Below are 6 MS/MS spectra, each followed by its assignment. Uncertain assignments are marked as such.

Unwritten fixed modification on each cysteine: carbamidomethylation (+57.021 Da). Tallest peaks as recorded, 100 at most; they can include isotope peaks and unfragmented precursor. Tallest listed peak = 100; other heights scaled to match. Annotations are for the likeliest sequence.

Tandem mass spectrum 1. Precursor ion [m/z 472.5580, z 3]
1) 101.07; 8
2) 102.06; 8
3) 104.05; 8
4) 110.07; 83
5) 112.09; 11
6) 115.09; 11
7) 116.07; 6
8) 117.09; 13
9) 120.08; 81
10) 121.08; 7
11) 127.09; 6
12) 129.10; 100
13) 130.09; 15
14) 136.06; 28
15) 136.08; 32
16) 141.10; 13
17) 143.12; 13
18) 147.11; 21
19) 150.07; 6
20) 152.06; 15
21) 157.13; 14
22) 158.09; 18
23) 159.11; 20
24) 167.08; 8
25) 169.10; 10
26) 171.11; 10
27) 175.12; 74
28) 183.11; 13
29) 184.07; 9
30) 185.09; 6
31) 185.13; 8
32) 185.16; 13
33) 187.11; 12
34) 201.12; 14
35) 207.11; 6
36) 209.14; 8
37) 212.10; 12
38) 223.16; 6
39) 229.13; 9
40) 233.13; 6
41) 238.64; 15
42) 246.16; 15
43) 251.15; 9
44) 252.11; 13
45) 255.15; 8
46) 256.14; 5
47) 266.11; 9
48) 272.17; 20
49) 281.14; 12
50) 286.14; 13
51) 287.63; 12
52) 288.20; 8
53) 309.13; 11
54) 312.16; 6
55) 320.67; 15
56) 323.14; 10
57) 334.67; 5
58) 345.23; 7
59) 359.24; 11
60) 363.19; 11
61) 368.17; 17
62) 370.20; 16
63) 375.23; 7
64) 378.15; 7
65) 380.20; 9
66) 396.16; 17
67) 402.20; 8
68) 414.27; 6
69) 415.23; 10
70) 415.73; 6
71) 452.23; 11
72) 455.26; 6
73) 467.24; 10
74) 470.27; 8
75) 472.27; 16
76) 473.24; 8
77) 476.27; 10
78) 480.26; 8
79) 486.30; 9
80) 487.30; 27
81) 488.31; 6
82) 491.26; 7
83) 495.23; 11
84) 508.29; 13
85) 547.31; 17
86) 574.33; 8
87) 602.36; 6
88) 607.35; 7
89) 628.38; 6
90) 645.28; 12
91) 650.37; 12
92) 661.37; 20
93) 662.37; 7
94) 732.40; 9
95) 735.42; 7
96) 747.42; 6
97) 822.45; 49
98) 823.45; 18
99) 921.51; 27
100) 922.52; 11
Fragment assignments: [(175.12, "y1"), (246.16, "y2"), (359.24, "y3"), (487.30, "y4"), (650.37, "y5"), (747.42, "y6"), (251.15, "b2"), (158.09, "y1-NH3"), (229.13, "y2-NH3"), (470.27, "y4-NH3"), (370.20, "b3-H2O"), (286.14, "b5-H3PO4^2+"), (334.67, "b6-H3PO4^2+"), (223.16, "a2"), (101.07, "imm Q"), (110.07, "imm H"), (112.09, "imm R-NH3"), (136.08, "imm Y")]
Candidate sequences:
#1 HIHNS(ph)PYQLAR - 99%

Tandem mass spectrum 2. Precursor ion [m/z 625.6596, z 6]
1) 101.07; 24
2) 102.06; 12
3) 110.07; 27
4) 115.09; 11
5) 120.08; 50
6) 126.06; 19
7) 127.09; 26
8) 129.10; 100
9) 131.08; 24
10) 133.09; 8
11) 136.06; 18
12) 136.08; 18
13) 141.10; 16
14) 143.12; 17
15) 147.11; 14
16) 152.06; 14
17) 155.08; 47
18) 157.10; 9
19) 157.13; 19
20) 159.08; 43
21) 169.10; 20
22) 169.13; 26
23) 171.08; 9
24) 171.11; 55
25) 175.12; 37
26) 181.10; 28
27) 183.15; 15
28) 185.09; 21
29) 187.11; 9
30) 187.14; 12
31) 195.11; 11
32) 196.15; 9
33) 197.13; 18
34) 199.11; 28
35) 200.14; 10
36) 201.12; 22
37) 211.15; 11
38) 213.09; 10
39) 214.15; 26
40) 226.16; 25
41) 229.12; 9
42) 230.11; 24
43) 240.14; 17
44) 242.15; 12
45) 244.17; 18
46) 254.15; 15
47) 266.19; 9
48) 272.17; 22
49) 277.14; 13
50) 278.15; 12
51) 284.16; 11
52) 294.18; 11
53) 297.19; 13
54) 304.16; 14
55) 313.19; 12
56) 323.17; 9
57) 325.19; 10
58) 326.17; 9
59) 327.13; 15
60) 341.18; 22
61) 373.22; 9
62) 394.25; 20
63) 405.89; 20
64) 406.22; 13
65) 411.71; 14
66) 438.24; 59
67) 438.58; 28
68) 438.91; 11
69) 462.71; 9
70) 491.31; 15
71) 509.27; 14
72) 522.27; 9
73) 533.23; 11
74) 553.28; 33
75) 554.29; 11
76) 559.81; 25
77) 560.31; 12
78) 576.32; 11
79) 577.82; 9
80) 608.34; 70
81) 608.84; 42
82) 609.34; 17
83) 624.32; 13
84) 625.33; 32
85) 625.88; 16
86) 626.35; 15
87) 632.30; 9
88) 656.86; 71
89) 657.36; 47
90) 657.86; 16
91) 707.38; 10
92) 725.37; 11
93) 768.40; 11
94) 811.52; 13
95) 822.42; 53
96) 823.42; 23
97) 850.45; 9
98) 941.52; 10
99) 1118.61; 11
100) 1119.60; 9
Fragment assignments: [(175.12, "y1"), (553.28, "y5"), (277.14, "y5^2+"), (725.37, "y7"), (822.42, "y8"), (411.71, "y8^2+"), (1118.61, "y11"), (559.81, "y11^2+"), (608.34, "y12^2+"), (405.89, "y12^3+"), (656.86, "y13^2+"), (707.38, "y14^2+"), (155.08, "b2"), (254.15, "b3"), (341.18, "b4"), (509.27, "b6"), (323.17, "b4-H2O"), (127.09, "a2"), (226.16, "a3"), (313.19, "a4"), (284.16, "int(PVS)"), (294.18, "int(PPV)"), (297.19, "int(PAK)"), (394.25, "int(PPAK)"), (554.29, "int(PSIQQ)"), (101.07, "imm Q"), (110.07, "imm H"), (560.31, "y11^2+ iso1"), (608.84, "y12^2+ iso1"), (609.34, "y12^2+ iso2"), (657.36, "y13^2+ iso1"), (657.86, "y13^2+ iso2"), (823.42, "y8 iso1")]
Candidate sequences:
#1 GPVSPAPSIQQQSKT(ph)PPVVASTPTPPPAKPTAPSHGR isolated at M+1 - 25%
#2 GPVSPAPSIQQQSKTPPVVAST(ph)PTPPPAKPTAPSHGR isolated at M+1 - 25%
#3 GPVSPAPSIQQQSKTPPVVAS(ph)TPTPPPAKPTAPSHGR isolated at M+1 - 20%
#4 GPVSPAPSIQQQS(ph)KTPPVVASTPTPPPAKPTAPSHGR isolated at M+1 - 10%

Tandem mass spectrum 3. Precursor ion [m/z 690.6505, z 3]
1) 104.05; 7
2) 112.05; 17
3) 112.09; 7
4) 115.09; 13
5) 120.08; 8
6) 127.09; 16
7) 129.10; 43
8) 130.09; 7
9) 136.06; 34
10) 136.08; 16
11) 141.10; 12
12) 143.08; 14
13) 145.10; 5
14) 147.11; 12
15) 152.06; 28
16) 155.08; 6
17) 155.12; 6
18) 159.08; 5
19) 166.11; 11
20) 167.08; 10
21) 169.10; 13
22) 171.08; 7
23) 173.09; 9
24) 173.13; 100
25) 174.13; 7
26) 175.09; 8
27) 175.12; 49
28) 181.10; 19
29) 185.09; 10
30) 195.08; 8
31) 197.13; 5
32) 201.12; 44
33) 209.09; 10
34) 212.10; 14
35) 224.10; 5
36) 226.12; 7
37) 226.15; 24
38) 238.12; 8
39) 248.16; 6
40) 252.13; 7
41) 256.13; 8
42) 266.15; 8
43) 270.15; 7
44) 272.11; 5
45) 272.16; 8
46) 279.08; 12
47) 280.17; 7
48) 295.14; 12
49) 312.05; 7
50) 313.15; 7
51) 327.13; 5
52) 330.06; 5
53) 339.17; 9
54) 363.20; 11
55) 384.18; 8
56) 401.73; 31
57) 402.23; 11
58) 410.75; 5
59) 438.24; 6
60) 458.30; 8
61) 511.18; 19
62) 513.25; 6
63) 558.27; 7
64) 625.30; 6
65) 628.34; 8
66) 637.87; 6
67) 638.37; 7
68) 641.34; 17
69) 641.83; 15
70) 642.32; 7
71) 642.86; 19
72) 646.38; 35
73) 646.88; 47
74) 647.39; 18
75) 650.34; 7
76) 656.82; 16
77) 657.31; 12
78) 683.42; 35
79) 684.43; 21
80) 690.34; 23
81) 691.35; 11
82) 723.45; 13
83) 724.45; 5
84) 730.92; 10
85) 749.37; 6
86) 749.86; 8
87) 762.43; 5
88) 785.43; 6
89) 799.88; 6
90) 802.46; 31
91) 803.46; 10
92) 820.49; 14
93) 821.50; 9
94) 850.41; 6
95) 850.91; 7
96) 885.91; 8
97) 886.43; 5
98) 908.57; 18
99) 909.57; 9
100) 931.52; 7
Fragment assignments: [(175.12, "y1"), (166.11, "y2^2+"), (802.46, "y7"), (401.73, "y7^2+"), (201.12, "b2"), (272.16, "b3"), (785.43, "y7-NH3"), (656.82, "y12-H3PO4^2+"), (799.88, "y15-H3PO4^2+"), (850.41, "y16-H3PO4^2+"), (173.13, "a2"), (327.13, "int(PND)"), (628.34, "int(PSSSLR)"), (112.09, "imm R-NH3"), (174.13, "a2 iso1"), (402.23, "y7^2+ iso1"), (657.31, "y12-H3PO4^2+ iso1"), (803.46, "y7 iso1"), (850.91, "y16-H3PO4^2+ iso1")]
Candidate sequences:
#1 SLATTANPNDS(ph)DPSSSLRR isolated at M+1 - 60%

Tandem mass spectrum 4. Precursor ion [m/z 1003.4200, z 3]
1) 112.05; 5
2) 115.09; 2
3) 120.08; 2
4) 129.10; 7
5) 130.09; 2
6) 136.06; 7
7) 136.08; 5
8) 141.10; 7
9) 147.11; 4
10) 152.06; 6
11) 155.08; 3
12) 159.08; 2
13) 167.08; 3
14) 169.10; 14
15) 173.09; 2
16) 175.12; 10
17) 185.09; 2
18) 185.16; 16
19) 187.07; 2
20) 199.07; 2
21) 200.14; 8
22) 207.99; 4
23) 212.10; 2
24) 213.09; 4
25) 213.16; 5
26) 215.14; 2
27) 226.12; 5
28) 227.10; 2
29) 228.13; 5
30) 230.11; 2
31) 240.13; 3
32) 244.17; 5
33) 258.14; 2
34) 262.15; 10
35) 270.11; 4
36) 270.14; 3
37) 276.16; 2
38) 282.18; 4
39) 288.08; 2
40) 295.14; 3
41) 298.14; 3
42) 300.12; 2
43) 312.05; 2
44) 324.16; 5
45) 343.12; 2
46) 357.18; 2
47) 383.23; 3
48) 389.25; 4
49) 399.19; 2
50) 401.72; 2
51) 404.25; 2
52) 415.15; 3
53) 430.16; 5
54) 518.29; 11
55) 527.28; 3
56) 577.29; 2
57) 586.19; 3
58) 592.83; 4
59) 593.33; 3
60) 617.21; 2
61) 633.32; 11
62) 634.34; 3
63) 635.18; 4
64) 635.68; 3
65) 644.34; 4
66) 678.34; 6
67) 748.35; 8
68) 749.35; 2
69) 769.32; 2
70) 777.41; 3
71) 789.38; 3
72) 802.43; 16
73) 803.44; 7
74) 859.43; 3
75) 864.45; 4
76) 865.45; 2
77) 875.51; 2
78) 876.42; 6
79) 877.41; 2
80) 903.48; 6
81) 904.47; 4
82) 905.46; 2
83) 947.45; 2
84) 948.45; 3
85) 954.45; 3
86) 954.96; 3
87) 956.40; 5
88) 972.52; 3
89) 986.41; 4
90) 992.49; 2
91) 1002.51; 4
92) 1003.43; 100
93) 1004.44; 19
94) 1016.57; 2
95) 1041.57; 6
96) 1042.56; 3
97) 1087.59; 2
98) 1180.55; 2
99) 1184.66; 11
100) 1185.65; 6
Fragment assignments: [(147.11, "y1"), (404.25, "y3"), (634.34, "y5"), (802.43, "y7"), (401.72, "y7^2+"), (903.48, "y8"), (1016.57, "y9"), (1087.59, "y10"), (1184.66, "y11"), (592.83, "y11^2+"), (213.16, "b2"), (129.10, "y1-H2O"), (130.09, "y1-NH3"), (258.14, "y2-H2O"), (185.16, "a2"), (240.13, "int(APA)"), (270.14, "int(TPA)"), (282.18, "int(PAL)"), (300.12, "int(PDS)"), (383.23, "int(PALT)"), (399.19, "int(VPDS)"), (415.15, "int(PDSD)"), (527.28, "int(PATEK)"), (593.33, "y11^2+ iso1"), (803.44, "y7 iso1"), (1185.65, "y11 iso1")]
Candidate sequences:
#1 LVPDSDS(ph)DSDSDADAT(ph)APALTPATEKEK isolated at M+2 - 15%
#2 LVPDS(ph)DSDSDSDADAT(ph)APALTPATEKEK isolated at M+2 - 10%
#3 LVPDSDSDS(ph)DSDADAT(ph)APALTPATEKEK isolated at M+2 - 10%
#4 LVPDSDS(ph)DSDS(ph)DADATAPALTPATEKEK isolated at M+2 - 10%

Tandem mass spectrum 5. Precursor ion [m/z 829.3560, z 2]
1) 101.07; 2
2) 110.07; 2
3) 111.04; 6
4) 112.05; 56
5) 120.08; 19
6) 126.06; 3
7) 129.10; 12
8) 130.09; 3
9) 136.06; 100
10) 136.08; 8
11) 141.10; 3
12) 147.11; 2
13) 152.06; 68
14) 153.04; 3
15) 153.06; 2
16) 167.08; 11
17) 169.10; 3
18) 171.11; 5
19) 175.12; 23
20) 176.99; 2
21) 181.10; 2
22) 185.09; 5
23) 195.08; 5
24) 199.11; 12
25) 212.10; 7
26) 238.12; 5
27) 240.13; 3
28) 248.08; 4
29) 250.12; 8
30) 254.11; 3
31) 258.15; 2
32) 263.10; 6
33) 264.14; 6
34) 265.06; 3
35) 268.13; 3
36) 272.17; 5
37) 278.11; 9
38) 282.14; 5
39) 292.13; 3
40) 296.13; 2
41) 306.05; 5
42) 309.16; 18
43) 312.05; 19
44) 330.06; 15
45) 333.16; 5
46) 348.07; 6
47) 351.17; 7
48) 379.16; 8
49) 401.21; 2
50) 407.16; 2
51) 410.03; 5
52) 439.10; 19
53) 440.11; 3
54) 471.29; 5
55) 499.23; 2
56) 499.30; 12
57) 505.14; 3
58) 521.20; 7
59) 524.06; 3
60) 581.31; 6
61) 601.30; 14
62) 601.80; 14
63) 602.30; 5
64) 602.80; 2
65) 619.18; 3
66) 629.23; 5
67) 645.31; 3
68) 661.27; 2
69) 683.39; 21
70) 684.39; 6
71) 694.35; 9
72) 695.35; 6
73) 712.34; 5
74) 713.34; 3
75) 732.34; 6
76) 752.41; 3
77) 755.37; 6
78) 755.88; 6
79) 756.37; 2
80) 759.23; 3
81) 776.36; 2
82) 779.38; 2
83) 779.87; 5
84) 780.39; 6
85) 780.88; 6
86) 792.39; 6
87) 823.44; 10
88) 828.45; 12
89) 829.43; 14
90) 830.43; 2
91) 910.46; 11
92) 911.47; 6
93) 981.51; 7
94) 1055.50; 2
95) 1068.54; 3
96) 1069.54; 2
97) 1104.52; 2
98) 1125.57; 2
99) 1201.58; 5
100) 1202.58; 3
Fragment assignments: [(175.12, "y1"), (499.30, "y5"), (683.39, "y7"), (263.10, "b2"), (752.41, "y8-H3PO4"), (823.44, "y9-H3PO4"), (910.46, "y10-H3PO4"), (981.51, "y11-H3PO4"), (1068.54, "y12-H3PO4"), (1125.57, "y13-H3PO4"), (292.13, "a3"), (779.87, "prec-H3PO4^2+"), (120.08, "imm F"), (684.39, "y7 iso1"), (1069.54, "y12-H3PO4 iso1")]
Candidate sequences:
#1 FDGNGSASAS(ph)PSPGGIR isolated at M+1 - 95%

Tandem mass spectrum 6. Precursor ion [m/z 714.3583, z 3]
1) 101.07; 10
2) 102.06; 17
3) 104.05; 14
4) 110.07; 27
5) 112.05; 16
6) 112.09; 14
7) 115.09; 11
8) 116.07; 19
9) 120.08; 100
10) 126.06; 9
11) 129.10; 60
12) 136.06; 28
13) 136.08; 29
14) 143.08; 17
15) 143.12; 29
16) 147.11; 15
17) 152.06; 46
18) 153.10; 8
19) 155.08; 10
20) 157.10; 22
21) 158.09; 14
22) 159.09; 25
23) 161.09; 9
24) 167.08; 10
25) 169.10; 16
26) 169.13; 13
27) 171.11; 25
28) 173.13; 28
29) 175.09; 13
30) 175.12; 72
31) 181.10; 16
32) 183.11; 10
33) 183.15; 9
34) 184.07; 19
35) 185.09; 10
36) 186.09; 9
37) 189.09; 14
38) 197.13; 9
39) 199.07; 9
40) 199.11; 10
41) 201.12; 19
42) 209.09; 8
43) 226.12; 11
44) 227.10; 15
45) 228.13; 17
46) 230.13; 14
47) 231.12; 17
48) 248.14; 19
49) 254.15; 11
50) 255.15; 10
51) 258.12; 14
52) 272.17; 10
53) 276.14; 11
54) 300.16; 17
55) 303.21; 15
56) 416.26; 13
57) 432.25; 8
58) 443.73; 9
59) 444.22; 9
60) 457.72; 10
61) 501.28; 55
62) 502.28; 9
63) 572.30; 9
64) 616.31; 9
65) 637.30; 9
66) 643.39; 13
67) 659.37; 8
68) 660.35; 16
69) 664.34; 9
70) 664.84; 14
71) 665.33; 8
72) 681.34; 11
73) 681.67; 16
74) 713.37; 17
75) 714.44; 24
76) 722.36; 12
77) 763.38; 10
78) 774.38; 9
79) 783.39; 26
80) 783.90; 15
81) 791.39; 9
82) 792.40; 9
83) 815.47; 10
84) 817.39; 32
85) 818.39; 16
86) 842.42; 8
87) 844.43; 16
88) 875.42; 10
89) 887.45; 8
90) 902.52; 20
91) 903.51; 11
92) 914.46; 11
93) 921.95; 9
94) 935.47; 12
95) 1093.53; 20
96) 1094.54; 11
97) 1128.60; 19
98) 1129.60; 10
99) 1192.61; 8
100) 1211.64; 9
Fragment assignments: [(175.12, "y1"), (416.26, "y3"), (643.39, "y5"), (815.47, "y7"), (902.52, "y8"), (1128.60, "y10"), (157.10, "b2"), (158.09, "y1-NH3"), (1211.64, "y11-H3PO4"), (129.10, "a2"), (228.13, "int(GLG)"), (101.07, "imm Q"), (102.06, "imm E"), (112.09, "imm R-NH3"), (120.08, "imm F"), (903.51, "y8 iso1"), (1129.60, "y10 iso1")]
Candidate sequences:
#1 VGLGNDKFT(ph)PESTANLLQR isolated at M+1 - 90%

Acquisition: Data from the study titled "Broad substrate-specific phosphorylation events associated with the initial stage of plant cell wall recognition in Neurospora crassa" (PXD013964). Sample organism: Neurospora crassa. Protein digestion was performed with trypsin. Acquisition was done on Q Exactive.